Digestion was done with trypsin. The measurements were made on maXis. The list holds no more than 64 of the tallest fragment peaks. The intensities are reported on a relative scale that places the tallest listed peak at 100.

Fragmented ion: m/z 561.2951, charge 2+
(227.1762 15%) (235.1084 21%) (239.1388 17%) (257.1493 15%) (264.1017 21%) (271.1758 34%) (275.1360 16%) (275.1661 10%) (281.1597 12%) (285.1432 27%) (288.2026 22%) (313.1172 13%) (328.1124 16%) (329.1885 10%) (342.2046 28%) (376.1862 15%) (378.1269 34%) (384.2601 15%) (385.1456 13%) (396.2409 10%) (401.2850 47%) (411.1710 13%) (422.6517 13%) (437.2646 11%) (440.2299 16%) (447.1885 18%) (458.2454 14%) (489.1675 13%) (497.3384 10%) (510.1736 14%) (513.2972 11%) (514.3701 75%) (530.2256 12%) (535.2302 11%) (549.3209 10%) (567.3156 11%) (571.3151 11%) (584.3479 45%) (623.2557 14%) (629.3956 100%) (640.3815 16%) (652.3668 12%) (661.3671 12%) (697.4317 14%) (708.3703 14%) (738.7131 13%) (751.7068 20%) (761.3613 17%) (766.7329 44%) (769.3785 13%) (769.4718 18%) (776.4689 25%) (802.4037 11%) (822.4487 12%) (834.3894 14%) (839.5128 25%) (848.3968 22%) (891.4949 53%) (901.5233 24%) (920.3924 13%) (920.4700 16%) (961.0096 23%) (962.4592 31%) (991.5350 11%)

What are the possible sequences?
{"ETDFDLLIR": "high"}

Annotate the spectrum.
271.18: y2-17
288.20: y2
328.11: b3-18
342.20: int. DLL
376.19: int. FDL
378.13: int. DFD
384.26: y3-17
401.29: y3
497.34: y4-17
514.37: y4
629.40: y5
776.47: y6
834.39: b7
891.49: y7